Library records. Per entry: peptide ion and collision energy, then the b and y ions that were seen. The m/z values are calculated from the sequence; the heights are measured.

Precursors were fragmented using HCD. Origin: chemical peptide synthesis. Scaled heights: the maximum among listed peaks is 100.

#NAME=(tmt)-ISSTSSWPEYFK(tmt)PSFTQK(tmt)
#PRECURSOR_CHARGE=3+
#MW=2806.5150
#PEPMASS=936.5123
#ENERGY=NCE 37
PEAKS
[343.254, 99] "b1"
[376.276, 79] "y1"
[430.286, 40] "b2"
[468.771, 4] "y6++"
[504.334, 41] "y2"
[517.318, 29] "b3"
[605.382, 43] "y3"
[618.366, 37] "b4"
[647.400, 35] "y7++"
[705.398, 43] "b5"
[720.934, 22] "y8++"
[752.450, 24] "y4"
[792.430, 100] "b6"
[802.466, 29] "y9++"
[839.482, 26] "y5"
[866.987, 4] "y10++"
[915.514, 76] "y11++"
[978.509, 75] "b7"
[1008.553, 12] "y12++"
[1028.543, 4] "b14++"
[1052.069, 6] "y13++"
[1095.585, 6] "y14++"
[1146.109, 3] "y15++"
[1189.625, 4] "y16++"
[1204.605, 19] "b9"
[1216.631, 3] "b17++"
[1233.141, 12] "y17++"
[1293.793, 16] "y7"
[1367.668, 7] "b10"
[1440.861, 7] "y8"
[1830.020, 6] "y11"

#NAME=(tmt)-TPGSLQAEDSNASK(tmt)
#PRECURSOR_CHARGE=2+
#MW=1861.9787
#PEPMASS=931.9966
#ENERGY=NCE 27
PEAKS
[331.218, 100] "b1"
[376.276, 14] "y1"
[463.308, 12] "y2"
[485.292, 3] "b3"
[534.345, 6] "y3"
[572.324, 7] "b4"
[648.388, 4] "y4"
[685.408, 8] "b5"
[735.420, 39] "y5"
[766.891, 86] "y13++"
[813.467, 9] "b6"
[850.447, 10] "y6"
[884.504, 5] "b7"
[979.489, 6] "y7"
[1013.547, 5] "b8"
[1050.526, 8] "y8"
[1128.573, 17] "b9"
[1178.585, 4] "y9"
[1215.605, 1] "b10"
[1291.669, 2] "y10"
[1329.648, 2] "b11"
[1435.723, 1] "y12"
[1487.718, 1] "b13"
[1532.775, 17] "y13"

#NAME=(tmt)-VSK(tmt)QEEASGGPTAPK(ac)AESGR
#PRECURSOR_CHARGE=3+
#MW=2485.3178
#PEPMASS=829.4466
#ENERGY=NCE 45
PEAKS
[175.119, 61] "y1"
[232.140, 20] "y2"
[319.172, 94] "y3"
[329.239, 63] "b1"
[387.268, 19] "b3++"
[393.709, 14] "y7++"
[416.271, 29] "b2"
[448.215, 24] "y4"
[451.297, 23] "b4++"
[515.818, 63] "b5++"
[519.252, 46] "y5"
[580.340, 91] "b6++"
[615.858, 38] "b7++"
[659.374, 26] "b8++"
[687.885, 32] "b9++"
[689.358, 22] "y6"
[716.396, 66] "b10++"
[764.922, 9] "b11++"
[773.529, 8] "b3"
[786.410, 100] "y7"
[815.446, 13] "b12++"
[850.965, 4] "b13++"
[857.448, 36] "y8"
[901.587, 6] "b4"
[958.495, 14] "y9"
[1030.630, 8] "b5"
[1055.548, 19] "y10"
[1112.569, 15] "y11"
[1159.672, 11] "b6"
[1169.591, 21] "y12"
[1256.623, 21] "y13"
[1327.660, 17] "y14"
[1431.784, 5] "b10"

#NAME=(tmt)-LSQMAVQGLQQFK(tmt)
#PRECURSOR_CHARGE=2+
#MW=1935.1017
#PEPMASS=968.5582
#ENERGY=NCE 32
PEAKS
[343.254, 69] "b1"
[376.276, 74] "y1"
[430.286, 37] "b2"
[523.344, 61] "y2"
[539.316, 1] "y7++"
[558.345, 61] "b3"
[651.403, 50] "y3"
[689.385, 67] "b4"
[760.422, 100] "b5"
[779.461, 50] "y4"
[797.435, 2] "y12++"
[859.491, 91] "b6"
[892.545, 19] "y5"
[949.567, 86] "y6"
[987.549, 60] "b7"
[1044.571, 29] "b8"
[1077.625, 71] "y7"
[1157.655, 32] "b9"
[1176.694, 40] "y8"
[1247.731, 41] "y9"
[1285.714, 25] "b10"
[1378.771, 24] "y10"
[1413.772, 19] "b11"
[1506.830, 11] "y11"
[1560.841, 15] "b12"
[1593.862, 32] "y12"